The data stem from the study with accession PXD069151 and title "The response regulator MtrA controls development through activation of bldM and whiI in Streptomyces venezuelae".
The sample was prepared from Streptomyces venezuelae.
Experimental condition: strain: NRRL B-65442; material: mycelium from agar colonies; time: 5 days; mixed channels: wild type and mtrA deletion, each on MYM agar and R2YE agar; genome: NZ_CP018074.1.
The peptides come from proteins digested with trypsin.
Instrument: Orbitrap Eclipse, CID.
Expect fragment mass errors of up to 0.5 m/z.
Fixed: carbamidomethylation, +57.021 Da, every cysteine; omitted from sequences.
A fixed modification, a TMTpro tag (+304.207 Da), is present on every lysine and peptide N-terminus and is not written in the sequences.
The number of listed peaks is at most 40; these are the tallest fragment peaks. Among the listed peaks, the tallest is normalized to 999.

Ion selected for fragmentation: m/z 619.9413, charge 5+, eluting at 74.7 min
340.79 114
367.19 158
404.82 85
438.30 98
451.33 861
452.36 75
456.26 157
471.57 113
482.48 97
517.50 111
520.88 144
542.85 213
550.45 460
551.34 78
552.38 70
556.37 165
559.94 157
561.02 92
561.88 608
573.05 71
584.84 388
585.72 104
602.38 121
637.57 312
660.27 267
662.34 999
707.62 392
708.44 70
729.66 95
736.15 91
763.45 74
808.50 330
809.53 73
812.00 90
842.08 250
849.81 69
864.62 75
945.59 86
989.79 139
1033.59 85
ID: NFGGQPQPQAAGPAGPVVPDQDLVK
Reliability: fairly high
Other contenders: n/a
PTMs: only the fixed ones; Elemental formula: C126[13C]14H221N33[15N]4O41; Monoisotopic mass: 3094.6697 Da; Precursor error: +0.1 ppm; Matched intensity: 52%; Bonds covered: 8 of 24; Source protein: YbjN domain-containing protein (DEJ46_20940, A0A5P2AUP7); Location: 24-48; Taxon: Streptomyces venezuelae; Neutral mass: 3094.670 Da
Fragment matches:
340.79 114 ?
367.19 158 ?
404.82 85 ?
438.30 98 ?
451.33 861 y1
452.36 75 y1 isotope
456.26 157 ?
471.57 113 ?
482.48 97 ?
517.50 111 b7^2+
520.88 144 ?
542.85 213 ?
550.45 460 y2
551.34 78 y2 isotope
552.38 70 ?
556.37 165 ?
559.94 157 y7^2+
561.02 92 ?
561.88 608 ?
573.05 71 ?
584.84 388 ?
585.72 104 ?
602.38 121 ?
637.57 312 ?
660.27 267 ?
662.34 999 b4-H2O
707.62 392 y10^2+
708.44 70 ?
729.66 95 b12^2+
736.15 91 y11^2+
763.45 74 ?
808.50 330 b5
809.53 73 b5 isotope
812.00 90 ?
842.08 250 b15^2+
849.81 69 ?
864.62 75 ?
945.59 86 ?
989.79 139 b18^2+
1033.59 85 b7